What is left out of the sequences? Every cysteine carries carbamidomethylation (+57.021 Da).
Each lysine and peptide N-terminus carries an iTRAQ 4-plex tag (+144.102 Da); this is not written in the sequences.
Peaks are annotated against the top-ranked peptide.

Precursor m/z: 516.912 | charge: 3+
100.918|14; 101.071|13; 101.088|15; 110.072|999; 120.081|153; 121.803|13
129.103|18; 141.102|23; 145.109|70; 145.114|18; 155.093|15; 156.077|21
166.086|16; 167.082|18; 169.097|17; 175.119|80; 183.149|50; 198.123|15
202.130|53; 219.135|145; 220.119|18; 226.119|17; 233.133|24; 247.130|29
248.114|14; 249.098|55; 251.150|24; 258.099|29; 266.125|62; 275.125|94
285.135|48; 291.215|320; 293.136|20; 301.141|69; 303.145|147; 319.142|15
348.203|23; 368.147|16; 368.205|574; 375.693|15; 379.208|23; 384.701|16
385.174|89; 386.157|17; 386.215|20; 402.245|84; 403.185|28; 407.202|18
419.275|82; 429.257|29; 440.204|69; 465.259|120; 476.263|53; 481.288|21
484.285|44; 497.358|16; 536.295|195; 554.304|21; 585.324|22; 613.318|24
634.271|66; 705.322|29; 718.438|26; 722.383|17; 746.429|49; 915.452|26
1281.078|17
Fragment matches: 166.09 -> y1, 303.15 -> y2, 440.20 -> y3, 705.32 -> y5, 915.45 -> y7, 202.13 -> b1, 634.27 -> b5, 285.14 -> y2-H2O, 368.21 -> b3-H3PO4, 465.26 -> b4-H3PO4, 536.30 -> b5-H3PO4, 746.43 -> b7-H3PO4, 141.10 -> internal PA-CO, 169.10 -> internal PA, 247.13 -> internal HH-CO, 251.15 -> internal LH, 266.13 -> internal HQ, 275.13 -> internal HH, 348.20 -> internal PLH, 379.21 -> internal LHQ, 403.19 -> internal HQH, 476.26 -> internal PLHQ, 613.32 -> internal PLHQH, 101.07 -> imm(Q), 110.07 -> imm(H), 120.08 -> imm(F), 145.11 -> intact tag
Top hit: GPS[Phospho]PAPLHQHHF (prob. 99%)
Elemental formula: C65[13C]3H98N20[15N]O19P | Monoisotopic mass: 1547.7156 Da | Explained intensity: 66% | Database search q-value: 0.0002 | Source protein: LIM domain-containing protein 1 (Limd1, Q9QXD8) | Measured neutral mass: 1547.714 Da | Order not fixed by the main ion series: P2-A5, P6-L7, H8-Q9

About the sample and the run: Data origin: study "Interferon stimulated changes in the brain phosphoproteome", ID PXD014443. The sample analysed here came from Mus musculus. Digestion protease: trypsin. Acquisition was done on Q Exactive.